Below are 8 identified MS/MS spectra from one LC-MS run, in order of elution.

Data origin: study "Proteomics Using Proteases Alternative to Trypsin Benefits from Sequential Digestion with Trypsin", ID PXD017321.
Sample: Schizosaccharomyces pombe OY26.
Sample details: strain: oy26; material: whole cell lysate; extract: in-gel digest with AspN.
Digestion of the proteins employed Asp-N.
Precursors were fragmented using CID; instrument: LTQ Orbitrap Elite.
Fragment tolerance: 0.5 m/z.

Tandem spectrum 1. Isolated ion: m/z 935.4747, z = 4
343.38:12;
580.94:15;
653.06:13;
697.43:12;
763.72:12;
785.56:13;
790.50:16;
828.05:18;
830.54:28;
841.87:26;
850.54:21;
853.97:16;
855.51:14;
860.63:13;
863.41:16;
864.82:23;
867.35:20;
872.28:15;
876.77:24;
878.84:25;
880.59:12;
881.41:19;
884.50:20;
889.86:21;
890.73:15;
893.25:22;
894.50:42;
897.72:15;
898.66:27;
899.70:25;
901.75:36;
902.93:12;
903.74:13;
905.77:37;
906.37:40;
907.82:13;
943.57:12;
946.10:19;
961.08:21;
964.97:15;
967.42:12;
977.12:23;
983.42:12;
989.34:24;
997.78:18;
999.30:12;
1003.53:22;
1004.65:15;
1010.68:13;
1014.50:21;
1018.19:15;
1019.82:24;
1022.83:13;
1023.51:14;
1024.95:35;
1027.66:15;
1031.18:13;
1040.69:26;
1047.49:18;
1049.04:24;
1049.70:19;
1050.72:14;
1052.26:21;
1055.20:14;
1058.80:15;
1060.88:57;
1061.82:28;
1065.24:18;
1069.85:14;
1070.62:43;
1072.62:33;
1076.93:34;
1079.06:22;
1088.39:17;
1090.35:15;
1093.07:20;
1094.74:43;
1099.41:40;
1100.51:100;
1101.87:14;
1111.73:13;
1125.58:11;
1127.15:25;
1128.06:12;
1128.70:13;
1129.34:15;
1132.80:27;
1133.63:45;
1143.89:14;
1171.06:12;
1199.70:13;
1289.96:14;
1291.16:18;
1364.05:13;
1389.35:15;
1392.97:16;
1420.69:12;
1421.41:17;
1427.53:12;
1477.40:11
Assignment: DNIVASKLYRPGSVAYVSKSGGM(ox)SNELNNIISHTT
Match confidence: confident
Competing matches: none found
Chemical formula: C160H260N46O55S
Monoisotopic mass: 3737.8683 Da
Intensity explained: 5%
Protein's organism: Schizosaccharomyces pombe
Neutral mass: 3737.870 Da
Fragment assignments:
| m/z | ion |
|---|---|
| 580.94 | b10++ |
| 785.56 | y7 |
| 881.41 | y8-H2O |
| 1024.95 | b19++ |
| 1125.58 | b22++ |
| 1420.69 | b27++ |

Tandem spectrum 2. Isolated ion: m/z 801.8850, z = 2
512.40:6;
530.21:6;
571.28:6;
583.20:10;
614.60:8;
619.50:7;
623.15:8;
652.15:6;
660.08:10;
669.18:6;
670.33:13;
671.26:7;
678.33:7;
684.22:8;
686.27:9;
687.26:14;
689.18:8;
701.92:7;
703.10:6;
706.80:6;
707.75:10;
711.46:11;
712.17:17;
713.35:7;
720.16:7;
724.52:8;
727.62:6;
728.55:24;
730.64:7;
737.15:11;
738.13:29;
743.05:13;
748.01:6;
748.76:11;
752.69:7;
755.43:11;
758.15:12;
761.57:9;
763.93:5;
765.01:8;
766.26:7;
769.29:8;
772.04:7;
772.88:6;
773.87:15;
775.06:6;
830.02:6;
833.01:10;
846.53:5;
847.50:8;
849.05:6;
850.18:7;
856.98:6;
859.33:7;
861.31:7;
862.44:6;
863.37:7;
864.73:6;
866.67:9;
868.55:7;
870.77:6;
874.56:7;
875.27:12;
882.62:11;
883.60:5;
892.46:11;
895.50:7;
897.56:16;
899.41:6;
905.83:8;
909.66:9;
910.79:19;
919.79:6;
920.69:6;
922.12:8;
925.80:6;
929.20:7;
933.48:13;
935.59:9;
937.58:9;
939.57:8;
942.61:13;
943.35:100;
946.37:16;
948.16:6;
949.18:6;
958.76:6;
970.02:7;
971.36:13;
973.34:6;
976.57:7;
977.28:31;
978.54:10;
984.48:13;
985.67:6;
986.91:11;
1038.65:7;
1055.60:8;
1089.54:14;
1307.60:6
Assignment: DFITAASNLRAM(ox)NY
Match confidence: fairly confident
Competing matches: none found
Chemical formula: C69H107N19O23S
Monoisotopic mass: 1601.7508 Da
Intensity explained: 11%
Protein's organism: Schizosaccharomyces pombe
Neutral mass: 1601.755 Da
Fragment assignments:
| m/z | ion |
|---|---|
| 530.21 | b5-H2O |
| 670.33 | y5 |
| 671.26 | y5 iso1 |
| 678.33 | a7 |
| 897.56 | y7 |
| 933.48 | b9 |
| 984.48 | y8 |
| 985.67 | y8 iso1 |
| 1055.60 | y9 |
| 1089.54 | b10 |
| 1307.60 | b12 |

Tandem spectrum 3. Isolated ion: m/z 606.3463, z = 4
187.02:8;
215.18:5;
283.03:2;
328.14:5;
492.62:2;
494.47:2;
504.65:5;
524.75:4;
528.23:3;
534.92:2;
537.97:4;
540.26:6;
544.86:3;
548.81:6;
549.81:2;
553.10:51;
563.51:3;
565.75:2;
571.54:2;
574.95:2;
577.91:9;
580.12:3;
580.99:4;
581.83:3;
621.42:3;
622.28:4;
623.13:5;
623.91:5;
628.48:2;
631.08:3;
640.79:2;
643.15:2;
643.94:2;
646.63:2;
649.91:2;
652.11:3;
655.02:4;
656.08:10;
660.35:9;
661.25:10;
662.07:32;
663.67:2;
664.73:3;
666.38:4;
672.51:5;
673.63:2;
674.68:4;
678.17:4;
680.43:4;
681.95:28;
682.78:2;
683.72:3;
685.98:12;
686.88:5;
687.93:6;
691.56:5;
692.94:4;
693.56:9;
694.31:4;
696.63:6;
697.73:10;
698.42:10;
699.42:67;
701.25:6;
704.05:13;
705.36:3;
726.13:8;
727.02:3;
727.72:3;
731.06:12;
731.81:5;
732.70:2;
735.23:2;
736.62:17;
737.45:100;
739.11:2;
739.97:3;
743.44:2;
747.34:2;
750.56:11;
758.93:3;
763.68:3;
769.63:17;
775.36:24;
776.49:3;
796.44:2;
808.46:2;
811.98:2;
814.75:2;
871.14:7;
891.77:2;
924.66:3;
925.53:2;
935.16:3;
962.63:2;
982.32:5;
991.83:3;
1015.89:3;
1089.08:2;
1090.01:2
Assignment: DVLLNKLQKYQATVMRGAFKV
Match confidence: confident
Competing matches: none found
Chemical formula: C110H184N30O29S
Monoisotopic mass: 2421.3566 Da
Intensity explained: 6%
Protein's organism: Schizosaccharomyces pombe
Neutral mass: 2421.356 Da
Fragment assignments:
| m/z | ion |
|---|---|
| 187.02 | a2 |
| 215.18 | b2 |
| 328.14 | b3 |
| 660.35 | y6-NH3 |
| 685.98 | y12++ |
| 796.44 | b7 |
| 808.46 | y7 |
| 924.66 | b8 |

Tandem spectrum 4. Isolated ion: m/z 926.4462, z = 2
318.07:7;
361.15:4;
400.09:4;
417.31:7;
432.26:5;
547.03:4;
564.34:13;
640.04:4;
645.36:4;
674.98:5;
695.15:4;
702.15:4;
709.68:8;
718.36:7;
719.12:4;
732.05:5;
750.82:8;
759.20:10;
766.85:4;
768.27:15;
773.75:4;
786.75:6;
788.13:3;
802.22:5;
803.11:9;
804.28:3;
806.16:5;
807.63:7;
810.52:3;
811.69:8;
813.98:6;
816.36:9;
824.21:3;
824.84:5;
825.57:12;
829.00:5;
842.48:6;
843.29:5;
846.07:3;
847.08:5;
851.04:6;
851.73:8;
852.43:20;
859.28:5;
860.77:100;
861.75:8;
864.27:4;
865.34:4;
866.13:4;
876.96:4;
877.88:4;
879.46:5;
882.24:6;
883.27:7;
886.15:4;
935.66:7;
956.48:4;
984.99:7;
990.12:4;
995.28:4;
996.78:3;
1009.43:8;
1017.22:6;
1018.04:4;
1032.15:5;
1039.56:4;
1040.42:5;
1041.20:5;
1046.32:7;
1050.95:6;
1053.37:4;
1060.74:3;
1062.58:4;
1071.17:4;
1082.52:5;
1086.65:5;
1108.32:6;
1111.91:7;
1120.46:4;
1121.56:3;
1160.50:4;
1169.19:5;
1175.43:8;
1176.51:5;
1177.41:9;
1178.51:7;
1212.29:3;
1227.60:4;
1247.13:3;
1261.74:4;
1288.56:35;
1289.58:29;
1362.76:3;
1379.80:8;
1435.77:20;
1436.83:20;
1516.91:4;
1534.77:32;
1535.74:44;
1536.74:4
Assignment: DASSLSNGWKELFVNAN
Match confidence: confident
Competing matches: none found
Chemical formula: C81H122N22O28
Monoisotopic mass: 1850.8799 Da
Intensity explained: 39%
Protein's organism: Schizosaccharomyces pombe
Neutral mass: 1850.878 Da
Fragment assignments:
| m/z | ion |
|---|---|
| 318.07 | y3 |
| 361.15 | b4 |
| 417.31 | y4 |
| 564.34 | y5 |
| 768.27 | b14++ |
| 860.77 | b16++ |
| 1175.43 | b11 |
| 1176.51 | b11 iso1 |
| 1177.41 | y10 |
| 1178.51 | y10 iso1 |
| 1288.56 | b12 |
| 1289.58 | b12 iso1 |
| 1435.77 | b13 |
| 1436.83 | b13 iso1 |
| 1516.91 | b14-H2O |
| 1534.77 | b14 |

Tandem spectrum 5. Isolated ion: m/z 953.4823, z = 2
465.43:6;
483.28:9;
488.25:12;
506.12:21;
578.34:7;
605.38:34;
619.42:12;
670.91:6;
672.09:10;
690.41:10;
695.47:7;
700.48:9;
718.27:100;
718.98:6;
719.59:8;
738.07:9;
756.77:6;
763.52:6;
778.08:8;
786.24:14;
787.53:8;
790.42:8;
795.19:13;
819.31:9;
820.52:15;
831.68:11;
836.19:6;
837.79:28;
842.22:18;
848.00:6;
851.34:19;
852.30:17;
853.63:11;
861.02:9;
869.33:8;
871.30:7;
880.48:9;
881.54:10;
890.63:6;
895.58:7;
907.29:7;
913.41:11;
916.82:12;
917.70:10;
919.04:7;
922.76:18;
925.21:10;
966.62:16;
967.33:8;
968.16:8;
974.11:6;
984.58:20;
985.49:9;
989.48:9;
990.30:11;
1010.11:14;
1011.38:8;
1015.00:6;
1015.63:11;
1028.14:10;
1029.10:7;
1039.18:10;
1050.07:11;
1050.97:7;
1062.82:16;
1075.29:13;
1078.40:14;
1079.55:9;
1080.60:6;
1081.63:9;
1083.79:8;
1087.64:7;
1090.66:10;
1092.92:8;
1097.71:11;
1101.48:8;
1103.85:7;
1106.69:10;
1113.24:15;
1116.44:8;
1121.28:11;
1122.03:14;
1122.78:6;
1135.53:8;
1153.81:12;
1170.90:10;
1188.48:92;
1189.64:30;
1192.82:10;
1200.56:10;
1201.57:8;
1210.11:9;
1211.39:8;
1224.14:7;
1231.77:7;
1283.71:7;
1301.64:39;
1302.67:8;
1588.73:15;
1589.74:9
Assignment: DDKFVLPNGTIETSAIW
Match confidence: confident
Competing matches: none found
Chemical formula: C87H132N20O28
Monoisotopic mass: 1904.9520 Da
Intensity explained: 31%
Protein's organism: Schizosaccharomyces pombe
Neutral mass: 1904.950 Da
Fragment assignments:
| m/z | ion |
|---|---|
| 506.12 | b4 |
| 605.38 | b5 |
| 690.41 | a6 |
| 718.27 | b6 |
| 819.31 | y7 |
| 1188.48 | y11 |
| 1189.64 | y11 iso1 |
| 1200.56 | b11 |
| 1201.57 | b11 iso1 |
| 1283.71 | y12-H2O |
| 1301.64 | y12 |
| 1302.67 | y12 iso1 |
| 1588.73 | b15 |
| 1589.74 | b15 iso1 |

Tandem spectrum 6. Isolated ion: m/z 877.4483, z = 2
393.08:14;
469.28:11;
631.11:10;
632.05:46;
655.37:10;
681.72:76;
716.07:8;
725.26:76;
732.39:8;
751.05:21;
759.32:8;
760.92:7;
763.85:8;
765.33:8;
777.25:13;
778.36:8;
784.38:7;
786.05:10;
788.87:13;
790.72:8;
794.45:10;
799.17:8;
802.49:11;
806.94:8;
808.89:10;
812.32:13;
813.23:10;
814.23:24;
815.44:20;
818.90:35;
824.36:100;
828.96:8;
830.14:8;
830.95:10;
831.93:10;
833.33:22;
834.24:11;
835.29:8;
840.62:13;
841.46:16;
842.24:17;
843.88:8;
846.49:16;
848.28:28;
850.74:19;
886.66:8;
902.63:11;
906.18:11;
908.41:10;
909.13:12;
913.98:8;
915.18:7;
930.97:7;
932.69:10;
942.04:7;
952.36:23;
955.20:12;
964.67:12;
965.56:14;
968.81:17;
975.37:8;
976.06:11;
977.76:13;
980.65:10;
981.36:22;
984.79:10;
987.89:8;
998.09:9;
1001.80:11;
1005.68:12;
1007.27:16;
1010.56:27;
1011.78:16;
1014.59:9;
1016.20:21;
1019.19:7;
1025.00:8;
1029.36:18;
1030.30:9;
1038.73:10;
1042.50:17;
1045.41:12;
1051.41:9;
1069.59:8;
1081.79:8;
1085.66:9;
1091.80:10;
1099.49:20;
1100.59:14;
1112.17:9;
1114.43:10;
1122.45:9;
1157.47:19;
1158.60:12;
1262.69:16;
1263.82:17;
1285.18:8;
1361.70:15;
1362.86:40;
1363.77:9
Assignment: (ac)-VTILKPEEFYVSSEA
Match confidence: confident
Competing matches: none found
Chemical formula: C81H124N16O27
Monoisotopic mass: 1752.8822 Da
Intensity explained: 24%
Protein's organism: Schizosaccharomyces pombe
Neutral mass: 1752.882 Da
Fragment assignments:
| m/z | ion |
|---|---|
| 393.08 | y4 |
| 469.28 | b4 |
| 632.05 | b10++ |
| 655.37 | y6 |
| 681.72 | b11++ |
| 725.26 | b12++ |
| 784.38 | y7-H2O |
| 806.94 | y14++ |
| 952.36 | b8 |
| 1099.49 | b9 |
| 1100.59 | b9 iso1 |
| 1157.47 | y10 |
| 1158.60 | y10 iso1 |
| 1262.69 | b10 |
| 1361.70 | b11 |

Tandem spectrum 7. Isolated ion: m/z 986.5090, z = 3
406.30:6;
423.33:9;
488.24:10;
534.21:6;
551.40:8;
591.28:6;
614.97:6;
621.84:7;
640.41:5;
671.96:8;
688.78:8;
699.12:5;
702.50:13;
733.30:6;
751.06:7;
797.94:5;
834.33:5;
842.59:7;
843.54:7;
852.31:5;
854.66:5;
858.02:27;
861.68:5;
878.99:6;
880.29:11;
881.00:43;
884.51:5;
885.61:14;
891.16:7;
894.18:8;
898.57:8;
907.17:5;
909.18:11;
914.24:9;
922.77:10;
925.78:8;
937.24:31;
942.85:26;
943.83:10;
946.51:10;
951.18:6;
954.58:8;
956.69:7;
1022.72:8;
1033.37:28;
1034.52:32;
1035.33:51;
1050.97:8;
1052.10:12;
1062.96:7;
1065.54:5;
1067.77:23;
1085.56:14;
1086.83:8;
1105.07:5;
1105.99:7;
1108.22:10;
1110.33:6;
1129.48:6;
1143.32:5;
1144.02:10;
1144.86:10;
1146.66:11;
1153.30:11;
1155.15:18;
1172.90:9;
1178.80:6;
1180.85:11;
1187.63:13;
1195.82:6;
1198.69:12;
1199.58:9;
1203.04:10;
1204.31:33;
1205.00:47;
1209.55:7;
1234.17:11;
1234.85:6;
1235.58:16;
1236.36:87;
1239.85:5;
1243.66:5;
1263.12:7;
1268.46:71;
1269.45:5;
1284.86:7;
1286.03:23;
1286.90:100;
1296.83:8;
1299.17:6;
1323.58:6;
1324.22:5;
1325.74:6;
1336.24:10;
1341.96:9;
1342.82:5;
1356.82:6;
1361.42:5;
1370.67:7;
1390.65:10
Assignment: (ac)-SSAVTPSDQGLLPRGPIALEEFVKPFC(cam)
Match confidence: fairly confident
Competing matches: none found
Chemical formula: C133H209N33O41S
Monoisotopic mass: 2956.5004 Da
Intensity explained: 23%
Protein's organism: Schizosaccharomyces pombe
Neutral mass: 2956.505 Da
Fragment assignments:
| m/z | ion |
|---|---|
| 423.33 | y3 |
| 488.24 | b5 |
| 551.40 | y4 |
| 858.02 | y23+++ |
| 880.29 | y15++ |
| 937.24 | y16++ |
| 1085.56 | b11 |
| 1144.02 | y20++ |
| 1198.69 | b12 |
| 1199.58 | b12 iso1 |
| 1204.31 | b23++ |
| 1235.58 | y22++ |
| 1268.46 | b24++ |
| 1286.03 | y23++ |
| 1390.65 | b26++ |

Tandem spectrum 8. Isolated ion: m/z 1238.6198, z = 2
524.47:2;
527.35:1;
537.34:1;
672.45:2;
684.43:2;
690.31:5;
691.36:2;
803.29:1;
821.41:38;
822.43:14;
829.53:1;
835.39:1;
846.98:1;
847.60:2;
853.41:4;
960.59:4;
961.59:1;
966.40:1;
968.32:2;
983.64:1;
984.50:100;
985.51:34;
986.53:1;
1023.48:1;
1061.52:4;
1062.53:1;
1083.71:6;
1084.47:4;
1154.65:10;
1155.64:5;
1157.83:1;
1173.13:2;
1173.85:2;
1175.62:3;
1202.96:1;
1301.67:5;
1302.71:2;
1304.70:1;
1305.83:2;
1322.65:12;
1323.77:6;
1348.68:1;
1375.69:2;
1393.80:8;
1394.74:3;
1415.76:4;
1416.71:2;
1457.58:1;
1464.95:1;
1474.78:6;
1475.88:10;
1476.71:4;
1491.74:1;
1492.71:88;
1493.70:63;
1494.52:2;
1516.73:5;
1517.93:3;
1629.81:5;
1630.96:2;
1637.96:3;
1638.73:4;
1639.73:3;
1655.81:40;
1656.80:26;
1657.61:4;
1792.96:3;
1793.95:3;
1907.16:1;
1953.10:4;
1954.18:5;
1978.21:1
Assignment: DEPSAALYLTNFAVYPTVTQYL
Match confidence: fairly confident
Competing matches: none found
Chemical formula: C116H170N24O36
Monoisotopic mass: 2475.2210 Da
Intensity explained: 89%
Protein's organism: Schizosaccharomyces pombe
Neutral mass: 2475.225 Da
Fragment assignments:
| m/z | ion |
|---|---|
| 524.47 | y4 |
| 821.41 | y7 |
| 822.43 | y7 iso1 |
| 960.59 | b9 |
| 961.59 | b9 iso1 |
| 984.50 | y8 |
| 985.51 | y8 iso1 |
| 1061.52 | b10 |
| 1062.53 | b10 iso1 |
| 1083.71 | y9 |
| 1154.65 | y10 |
| 1155.64 | y10 iso1 |
| 1175.62 | b11 |
| 1301.67 | y11 |
| 1302.71 | y11 iso1 |
| 1322.65 | b12 |
| 1323.77 | b12 iso1 |
| 1375.69 | b13-H2O |
| 1393.80 | b13 |
| 1394.74 | b13 iso1 |
| 1415.76 | y12 |
| 1416.71 | y12 iso1 |
| 1474.78 | b14-H2O |
| 1475.88 | b14-NH3 |
| 1476.71 | b14-NH3 iso1 |
| 1492.71 | b14 |
| 1493.70 | b14 iso1 |
| 1516.73 | y13 |
| 1629.81 | y14 |
| 1630.96 | y14 iso1 |
| 1638.73 | b15-NH3 |
| 1639.73 | b15-NH3 iso1 |
| 1655.81 | b15 |
| 1656.80 | b15 iso1 |
| 1792.96 | y15 |
| 1793.95 | y15 iso1 |
| 1953.10 | b18 |
| 1954.18 | b18 iso1 |